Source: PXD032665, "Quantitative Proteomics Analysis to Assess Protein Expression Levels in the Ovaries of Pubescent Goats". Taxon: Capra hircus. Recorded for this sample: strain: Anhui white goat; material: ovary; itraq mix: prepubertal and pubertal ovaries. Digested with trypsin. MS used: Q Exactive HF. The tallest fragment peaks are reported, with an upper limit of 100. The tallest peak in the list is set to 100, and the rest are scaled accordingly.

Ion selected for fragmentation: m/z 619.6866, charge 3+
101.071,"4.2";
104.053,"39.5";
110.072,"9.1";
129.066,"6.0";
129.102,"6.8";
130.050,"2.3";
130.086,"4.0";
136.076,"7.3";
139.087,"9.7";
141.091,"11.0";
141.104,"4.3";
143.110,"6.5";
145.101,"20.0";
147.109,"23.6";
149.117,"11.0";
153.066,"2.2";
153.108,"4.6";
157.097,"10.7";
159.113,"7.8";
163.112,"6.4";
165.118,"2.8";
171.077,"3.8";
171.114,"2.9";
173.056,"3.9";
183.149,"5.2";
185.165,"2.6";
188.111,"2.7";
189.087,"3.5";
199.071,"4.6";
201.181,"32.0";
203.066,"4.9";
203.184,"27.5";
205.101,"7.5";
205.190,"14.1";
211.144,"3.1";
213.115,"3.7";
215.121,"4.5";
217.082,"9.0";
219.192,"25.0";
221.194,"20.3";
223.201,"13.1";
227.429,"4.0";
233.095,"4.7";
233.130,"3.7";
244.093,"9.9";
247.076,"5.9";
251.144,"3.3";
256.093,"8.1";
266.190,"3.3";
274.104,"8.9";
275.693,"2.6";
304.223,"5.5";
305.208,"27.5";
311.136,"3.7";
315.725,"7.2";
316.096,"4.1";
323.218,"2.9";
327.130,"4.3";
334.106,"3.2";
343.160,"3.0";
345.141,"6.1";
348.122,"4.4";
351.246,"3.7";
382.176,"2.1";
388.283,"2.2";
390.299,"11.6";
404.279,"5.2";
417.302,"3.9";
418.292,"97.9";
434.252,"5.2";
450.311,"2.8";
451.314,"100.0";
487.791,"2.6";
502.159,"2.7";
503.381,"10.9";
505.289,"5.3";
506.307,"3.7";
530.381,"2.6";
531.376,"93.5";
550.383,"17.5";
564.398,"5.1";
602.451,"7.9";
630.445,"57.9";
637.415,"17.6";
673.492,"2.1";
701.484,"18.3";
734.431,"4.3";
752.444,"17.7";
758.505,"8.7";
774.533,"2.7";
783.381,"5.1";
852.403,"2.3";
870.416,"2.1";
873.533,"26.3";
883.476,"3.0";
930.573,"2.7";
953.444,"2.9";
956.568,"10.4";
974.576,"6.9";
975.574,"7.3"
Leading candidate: (itraq8)-ILVAGDTMDSVK(itraq8)
Assignment confidence: very strong, 99%
PTMs: an iTRAQ 8-plex tag on the N-terminus and an iTRAQ 8-plex tag on K12; Theoretical neutral mass: 1856.0539 Da; Explained intensity: 62%; Cleavages seen: 11 of 11; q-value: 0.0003; Precursor neutral mass: 1856.038 Da; Residues whose order the peaks leave open: none
Peaks accounted for: 451.314 y1+, 550.383 y2+, 275.693 y2++, 637.415 y3+, 752.444 y4+, 883.476 y5+, 418.292 b1+, 531.376 b2+, 630.445 b3+, 701.484 b4+, 758.505 b5+, 873.533 b6+, 974.576 b7+, 734.431 y4-H2O+, 956.568 b7-H2O+, 390.299 a1+, 503.381 a2+, 602.451 a3+, 673.492 a4+, 101.071 internal AG-CO, 129.066 internal AG, 171.114 internal VA, 173.056 internal GD, 189.087 internal DT-CO, 199.071 internal DT-H2O, 203.066 internal DS, 205.101 internal TM-CO, 217.082 internal DT, 233.095 internal TM, 244.093 internal AGD, 256.093 internal GDT-H2O, 274.104 internal GDT, 316.096 internal MDS-H2O, 334.106 internal MDS, 343.160 internal VAGD, 348.122 internal DTM, 104.053 Imm-M, 305.208 intact tag, 975.574 b7+ iso1